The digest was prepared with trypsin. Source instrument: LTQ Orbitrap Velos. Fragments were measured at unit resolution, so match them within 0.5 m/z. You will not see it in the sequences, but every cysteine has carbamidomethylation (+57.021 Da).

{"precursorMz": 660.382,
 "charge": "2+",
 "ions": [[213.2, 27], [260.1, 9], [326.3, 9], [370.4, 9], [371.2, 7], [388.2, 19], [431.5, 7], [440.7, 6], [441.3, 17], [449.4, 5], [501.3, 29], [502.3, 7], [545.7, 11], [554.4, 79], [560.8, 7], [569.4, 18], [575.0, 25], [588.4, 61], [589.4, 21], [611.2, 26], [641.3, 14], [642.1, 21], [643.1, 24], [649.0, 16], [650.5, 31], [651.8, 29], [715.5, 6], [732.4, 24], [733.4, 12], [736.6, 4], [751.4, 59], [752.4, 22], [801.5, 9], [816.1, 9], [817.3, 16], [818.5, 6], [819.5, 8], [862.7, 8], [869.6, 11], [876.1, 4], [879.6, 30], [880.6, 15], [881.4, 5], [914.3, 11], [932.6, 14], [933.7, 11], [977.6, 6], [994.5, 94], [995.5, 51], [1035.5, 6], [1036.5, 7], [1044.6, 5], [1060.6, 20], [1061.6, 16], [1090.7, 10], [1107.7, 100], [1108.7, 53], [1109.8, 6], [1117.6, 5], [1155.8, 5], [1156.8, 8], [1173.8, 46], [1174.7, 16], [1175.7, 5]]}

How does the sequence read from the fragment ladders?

A precursor at m/z 660.382 with charge 2+ means a neutral mass of 1318.749 Da.

Start at 19.018 (water plus a proton) and follow the y series from the C-terminus:
y2 260.1: +241.1 = a gap that could be K/Q + L/I
y3 388.2: +128.1 = K/Q
y4 501.3: +113.1 = L/I
y5 588.4: +87.1 = S
y6 751.4: +163.0 = Y
y7 879.6: +128.2 = K/Q
y8 994.5: +114.9 = D
y9 1107.7: +113.2 = L/I
Last y -> MH+ (whole peptide): 212.1 = a gap that could be D + P, or L/I + V

The b ions, taken from the N-terminus, build up from a proton (1.007):
b2 213.2: +212.2 = a gap that could be D + P, or L/I + V
b3 326.3: +113.1 = L/I
b4 441.3: +115.0 = D
b5 569.4: +128.1 = K/Q
b6 732.4: +163.0 = Y
b7 819.5: +87.1 = S
b8 932.6: +113.1 = L/I
b9 1060.6: +128.0 = K/Q
b10 1173.8: +113.2 = L/I
From the last b ion to the whole peptide (MH+ - H2O): 127.9 = K/Q

These singly charged ions give only part of the sequence: <gap 212.2>LD(K/Q)YSL(K/Q)L(K/Q). Any L could be I.

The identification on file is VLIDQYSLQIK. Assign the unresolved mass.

VL accounts for the 212.2 gap (calc. 212.152).
Total: 1318.750 Da calculated, 1318.749 Da from the precursor.

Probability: 99%
Fragment assignments: 213.2: b2 | 260.1: y2 | 326.3: b3 | 388.2: y3 | 441.3: b4 | 501.3: y4 | 502.3: y4 isotope | 554.4: y9++ | 569.4: b5 | 588.4: y5 | 589.4: y5 isotope | 715.5: b6-NH3 | 732.4: b6 | 751.4: y6 | 752.4: y6 isotope | 801.5: b7-H2O | 819.5: b7 | 879.6: y7 | 880.6: y7 isotope | 932.6: b8 | 977.6: y8-NH3 | 994.5: y8 | 995.5: y8 isotope | 1060.6: b9 | 1061.6: b9 isotope | 1107.7: y9 | 1108.7: y9 isotope | 1156.8: b10-NH3 | 1173.8: b10 | 1174.7: b10 isotope